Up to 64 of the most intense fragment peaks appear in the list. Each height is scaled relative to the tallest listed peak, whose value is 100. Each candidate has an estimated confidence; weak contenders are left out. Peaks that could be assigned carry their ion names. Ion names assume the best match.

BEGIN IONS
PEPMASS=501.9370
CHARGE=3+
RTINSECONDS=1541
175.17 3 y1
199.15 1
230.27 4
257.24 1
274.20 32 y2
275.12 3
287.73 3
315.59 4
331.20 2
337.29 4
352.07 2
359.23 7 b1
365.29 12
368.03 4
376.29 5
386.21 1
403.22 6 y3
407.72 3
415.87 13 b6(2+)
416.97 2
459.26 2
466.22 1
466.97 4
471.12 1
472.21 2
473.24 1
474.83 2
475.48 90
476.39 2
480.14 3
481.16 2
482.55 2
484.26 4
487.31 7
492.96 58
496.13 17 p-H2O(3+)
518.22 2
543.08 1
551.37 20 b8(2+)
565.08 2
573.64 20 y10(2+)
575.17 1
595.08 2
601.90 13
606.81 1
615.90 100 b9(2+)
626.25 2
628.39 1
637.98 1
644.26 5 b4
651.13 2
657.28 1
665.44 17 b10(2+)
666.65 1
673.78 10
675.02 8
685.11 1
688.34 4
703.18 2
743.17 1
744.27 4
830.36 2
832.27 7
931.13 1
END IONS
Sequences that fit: {"(tmt)-EPSTVSRDEVR": "high"}
Error: -0.0 ppm
Backbone bonds with an ion: 6 of 10
From protein: Microtubule-associated protein 2 (Map2, P20357)
Location: 1454-1464
Measured neutral mass: 1502.789 Da
Order taken from the database: P2-T4, V5-S6, R7-D8

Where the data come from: Sample organism: Mus musculus. The proteins were cleaved with trypsin. Peptides were fragmented with CID. Fragment masses are of low resolution, good to about 0.5 m/z.